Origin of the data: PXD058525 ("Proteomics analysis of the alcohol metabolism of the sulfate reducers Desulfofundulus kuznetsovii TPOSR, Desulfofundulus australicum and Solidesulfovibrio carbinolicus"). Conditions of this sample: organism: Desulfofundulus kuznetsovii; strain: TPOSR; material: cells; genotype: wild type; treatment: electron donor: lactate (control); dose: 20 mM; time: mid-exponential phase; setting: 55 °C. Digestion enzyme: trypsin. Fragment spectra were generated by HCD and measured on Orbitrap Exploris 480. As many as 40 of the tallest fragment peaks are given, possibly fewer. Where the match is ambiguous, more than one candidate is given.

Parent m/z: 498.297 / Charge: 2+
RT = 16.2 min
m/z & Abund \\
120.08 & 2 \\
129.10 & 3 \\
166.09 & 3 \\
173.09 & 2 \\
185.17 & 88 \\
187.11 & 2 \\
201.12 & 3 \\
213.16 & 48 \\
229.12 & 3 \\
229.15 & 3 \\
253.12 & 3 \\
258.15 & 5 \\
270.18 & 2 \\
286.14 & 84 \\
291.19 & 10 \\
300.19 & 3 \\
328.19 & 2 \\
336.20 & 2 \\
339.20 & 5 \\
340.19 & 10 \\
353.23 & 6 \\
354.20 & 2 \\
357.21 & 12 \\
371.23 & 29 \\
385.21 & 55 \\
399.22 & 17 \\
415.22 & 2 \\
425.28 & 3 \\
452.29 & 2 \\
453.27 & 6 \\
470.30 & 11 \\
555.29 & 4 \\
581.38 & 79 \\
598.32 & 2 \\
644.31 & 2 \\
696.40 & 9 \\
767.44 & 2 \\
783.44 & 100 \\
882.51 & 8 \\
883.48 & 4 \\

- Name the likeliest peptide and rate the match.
  LVSDPVRPI
Reliability: 98%
Other possibilities: none close

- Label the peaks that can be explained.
  185.17 [a2], 187.11 [internal VS], 213.16 [b2], 229.15 [y2], 291.19 [y5^2], 300.19 [b3], 415.22 [b4], 581.38 [y5], 696.40 [y6], 767.44 [b7], 783.44 [y7], 882.51 [y8]